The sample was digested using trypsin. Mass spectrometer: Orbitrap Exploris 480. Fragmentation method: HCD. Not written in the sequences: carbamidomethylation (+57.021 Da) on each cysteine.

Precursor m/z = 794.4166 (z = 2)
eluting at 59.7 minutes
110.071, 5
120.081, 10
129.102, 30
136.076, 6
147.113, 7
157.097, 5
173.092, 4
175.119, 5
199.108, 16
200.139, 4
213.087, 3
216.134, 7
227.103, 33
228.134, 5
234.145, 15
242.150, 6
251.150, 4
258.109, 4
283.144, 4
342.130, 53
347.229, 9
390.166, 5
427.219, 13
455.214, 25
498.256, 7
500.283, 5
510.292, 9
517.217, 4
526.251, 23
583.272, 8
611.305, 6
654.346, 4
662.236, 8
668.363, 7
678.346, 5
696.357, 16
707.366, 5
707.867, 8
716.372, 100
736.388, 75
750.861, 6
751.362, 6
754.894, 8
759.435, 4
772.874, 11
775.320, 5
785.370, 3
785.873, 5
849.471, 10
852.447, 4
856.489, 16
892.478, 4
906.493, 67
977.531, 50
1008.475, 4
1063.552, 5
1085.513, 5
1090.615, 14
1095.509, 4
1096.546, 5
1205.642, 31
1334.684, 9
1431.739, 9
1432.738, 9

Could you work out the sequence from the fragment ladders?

At charge 2+, a precursor m/z of 794.4166 gives a neutral mass of 1586.819 Da.

Stepping through the y ions from the C-terminus, beginning from water plus a proton (19.018):
y1 147.113: +128.095 = K
y2 234.145: +87.032 = S
y3 347.229: +113.084 = L/I
y4 510.292: +163.063 = Y
y6 736.388: +226.096 = possibly E + P
y7 849.471: +113.083 = L/I
y8 906.493: +57.022 = G
y9 977.531: +71.038 = A
y10 1090.615: +113.084 = L/I
y11 1205.642: +115.027 = D
y12 1334.684: +129.042 = E
y13 1431.739: +97.055 = P
The gap from the last y ion to the whole peptide (MH+) is 156.09, which corresponds to possibly R, or G + V

b series, N-terminal end first, starting from the mass of a proton (1.007):
b? 157.097: +156.090 = possibly R, or G + V
b? 611.305: +454.208 = residues left unassigned
b? 852.447: +241.142 = possibly L/I + Q

Combined: [gap 156.090]PEDLAGL[gap 226.096]YLSK. These steps give only the mass of each gap. L is written for L/I.

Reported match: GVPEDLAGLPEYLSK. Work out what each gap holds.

Gap 156.090 -> GV (156.090)
Gap 226.096 -> PE (226.095)
Calculated mass 1586.819 Da; observed 1586.819 Da.

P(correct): 0.99
Peak identities:
  129.102 a2
  136.076 immonium Y
  147.113 y1
  157.097 b2
  199.108 PE-CO internal
  216.134 y2-H2O
  227.103 PE internal
  234.145 y2
  242.150 LAG internal
  342.130 PED internal
  347.229 y3
  390.166 PEY internal
  455.214 PEDL internal
  510.292 y4
  526.251 PEDLA internal
  583.272 PEDLAG internal
  611.305 b6
  707.366 y13-H2O 2+
  707.867 y13-H2O 2+ isotope
  716.372 y13 2+
  736.388 y6
  849.471 y7
  852.447 b9
  906.493 y8
  977.531 y9
  1090.615 y10
  1205.642 y11
  1334.684 y12
  1431.739 y13
  1432.738 y13 isotope